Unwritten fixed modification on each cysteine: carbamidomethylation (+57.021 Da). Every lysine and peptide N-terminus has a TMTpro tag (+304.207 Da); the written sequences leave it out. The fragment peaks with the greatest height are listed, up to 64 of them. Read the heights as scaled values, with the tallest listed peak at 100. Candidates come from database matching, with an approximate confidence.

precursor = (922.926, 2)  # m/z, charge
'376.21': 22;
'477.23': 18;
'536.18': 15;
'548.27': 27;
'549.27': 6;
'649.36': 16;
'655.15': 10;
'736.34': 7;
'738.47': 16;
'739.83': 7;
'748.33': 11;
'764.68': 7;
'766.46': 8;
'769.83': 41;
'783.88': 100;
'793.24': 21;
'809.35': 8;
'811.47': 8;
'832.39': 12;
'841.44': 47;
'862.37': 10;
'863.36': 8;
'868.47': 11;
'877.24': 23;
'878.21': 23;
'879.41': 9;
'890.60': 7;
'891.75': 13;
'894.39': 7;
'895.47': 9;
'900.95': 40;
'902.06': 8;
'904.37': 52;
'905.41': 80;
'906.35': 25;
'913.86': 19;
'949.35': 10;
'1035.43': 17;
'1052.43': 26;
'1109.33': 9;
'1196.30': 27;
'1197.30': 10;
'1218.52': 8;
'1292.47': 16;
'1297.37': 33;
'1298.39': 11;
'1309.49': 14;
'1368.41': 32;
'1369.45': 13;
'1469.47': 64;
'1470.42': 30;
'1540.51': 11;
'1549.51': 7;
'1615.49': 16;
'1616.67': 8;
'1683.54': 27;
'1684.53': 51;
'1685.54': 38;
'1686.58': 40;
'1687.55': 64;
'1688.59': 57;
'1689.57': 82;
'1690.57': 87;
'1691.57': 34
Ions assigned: 376.21 -> b1 | 477.23 -> b2 | 536.18 -> y4 | 548.27 -> b3 | 549.27 -> b3 isotope | 649.36 -> b4 | 736.34 -> b5 | 783.88 -> b11++ | 793.24 -> y6 | 832.39 -> b12++ | 913.86 -> parent-H2O++ | 949.35 -> y7 | 1035.43 -> b7-NH3 | 1052.43 -> b7 | 1109.33 -> y8 | 1196.30 -> y9 | 1197.30 -> y9 isotope | 1292.47 -> b9-NH3 | 1297.37 -> y10 | 1298.39 -> y10 isotope | 1309.49 -> b9 | 1368.41 -> y11 | 1369.45 -> y11 isotope | 1469.47 -> y12 | 1470.42 -> y12 isotope | 1549.51 -> b11-NH3
Peptide call: ATATSCRPCPCPY 99%
Elemental formula: C70[13C]7H122N20[15N]2O24S3; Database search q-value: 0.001; Specificity: one end was not made by the enzyme; Residues the ladder does not order: P8-C9, P10-C11

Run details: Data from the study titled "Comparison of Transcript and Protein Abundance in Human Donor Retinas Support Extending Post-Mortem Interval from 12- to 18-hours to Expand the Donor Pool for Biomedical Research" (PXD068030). Taxonomy: Homo sapiens. Recorded for this sample: material: retina (macular punch inferior to fovea); mixed in multiplex: post-mortem interval 12 h and 18 h, 7 donors; fraction: high pH fraction 20% acetonitrile. Protein digestion was performed with trypsin. The mass spectrometer used was Orbitrap Eclipse, with CID as the fragmentation method. MS2 resolution: low (0.5 m/z tolerance).